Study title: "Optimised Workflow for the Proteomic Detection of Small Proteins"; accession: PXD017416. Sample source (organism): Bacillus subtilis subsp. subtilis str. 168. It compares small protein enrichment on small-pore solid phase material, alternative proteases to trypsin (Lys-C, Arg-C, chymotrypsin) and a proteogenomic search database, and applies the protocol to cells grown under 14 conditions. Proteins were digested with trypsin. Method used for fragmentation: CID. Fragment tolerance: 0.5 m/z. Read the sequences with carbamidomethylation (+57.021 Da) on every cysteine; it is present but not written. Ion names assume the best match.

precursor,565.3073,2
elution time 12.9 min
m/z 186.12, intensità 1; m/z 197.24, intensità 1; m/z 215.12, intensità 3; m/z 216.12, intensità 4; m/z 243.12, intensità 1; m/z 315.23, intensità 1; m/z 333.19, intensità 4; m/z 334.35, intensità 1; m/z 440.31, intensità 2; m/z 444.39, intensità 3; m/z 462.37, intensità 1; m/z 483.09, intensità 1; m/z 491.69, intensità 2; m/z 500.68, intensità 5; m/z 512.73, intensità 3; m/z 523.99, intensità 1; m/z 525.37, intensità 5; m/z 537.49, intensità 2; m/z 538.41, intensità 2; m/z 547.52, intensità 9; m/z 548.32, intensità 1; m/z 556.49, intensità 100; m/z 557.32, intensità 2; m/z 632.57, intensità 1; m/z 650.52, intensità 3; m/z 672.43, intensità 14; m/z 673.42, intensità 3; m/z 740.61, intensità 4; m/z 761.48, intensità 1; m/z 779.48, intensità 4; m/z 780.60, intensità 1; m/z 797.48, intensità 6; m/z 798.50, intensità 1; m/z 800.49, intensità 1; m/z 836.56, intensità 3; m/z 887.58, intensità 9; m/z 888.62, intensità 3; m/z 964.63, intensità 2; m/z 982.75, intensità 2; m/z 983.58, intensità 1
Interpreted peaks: {"y3 +GKE": 333.19, "y6 +PIE": 672.43, "y8 +SK": 887.58, "b7": 797.48, "b5-H2O": 537.49, "b6-H2O": 650.52, "b7-H2O": 779.48, "b8-H2O": 836.56, "b9-H2O": 964.63, "a2": 215.12, "precursor-H2O^2+": 556.49, "y6 iso1": 673.42, "b7-H2O iso1": 780.60, "b7 iso1": 798.50, "y8 iso1": 888.62}
Top candidate: EISKPIEGKE (firm, 99%)
PTMs: none; Theoretical neutral mass: 1128.6027 Da; Cleavages seen: 3 of 9; Measured neutral mass: 1128.600 Da; Termini: one end was not made by the enzyme; Order not shown by the fragments: E1-I2, S3-K4, P5-E7, G8-E10